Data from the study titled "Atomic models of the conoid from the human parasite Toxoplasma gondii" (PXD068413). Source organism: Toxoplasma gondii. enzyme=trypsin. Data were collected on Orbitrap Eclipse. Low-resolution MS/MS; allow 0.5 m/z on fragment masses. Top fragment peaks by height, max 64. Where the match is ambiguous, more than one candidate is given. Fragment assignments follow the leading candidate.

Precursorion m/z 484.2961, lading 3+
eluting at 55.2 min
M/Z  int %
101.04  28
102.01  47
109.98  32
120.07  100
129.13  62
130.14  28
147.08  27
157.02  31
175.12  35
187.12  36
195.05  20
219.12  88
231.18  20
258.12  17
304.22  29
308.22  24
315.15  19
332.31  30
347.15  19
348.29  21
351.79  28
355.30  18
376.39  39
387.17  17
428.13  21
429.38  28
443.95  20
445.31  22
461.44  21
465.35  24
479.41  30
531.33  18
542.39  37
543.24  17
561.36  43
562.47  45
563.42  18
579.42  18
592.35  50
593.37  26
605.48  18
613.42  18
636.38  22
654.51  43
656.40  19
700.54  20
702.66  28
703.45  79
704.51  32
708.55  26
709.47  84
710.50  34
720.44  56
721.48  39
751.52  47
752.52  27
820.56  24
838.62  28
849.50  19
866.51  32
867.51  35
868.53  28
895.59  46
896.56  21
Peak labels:
147.08  y1
654.51  y6
751.52  y7
376.39  y7²⁺
838.62  y8
429.38  b4
542.39  b5
613.42  b6
700.54  b7
129.13  a1 or y1-H2O
355.30  y3-H2O or b3-NH3
543.24  b5 iso1
752.52  y7 iso1
Ranking:
1. RQSGLASPPLALIK | 99%
PTMs: none; Chemical formula: C65H115N19O18; Calculated mass: 1449.8667 Da; Precursor mass error: -0.2 ppm; Matched intensity: 20%; Bond coverage: 6 of 13; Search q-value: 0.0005; From protein: Uncharacterized protein (TGME49_220370, S8F8Q9); Protein positions: 507-520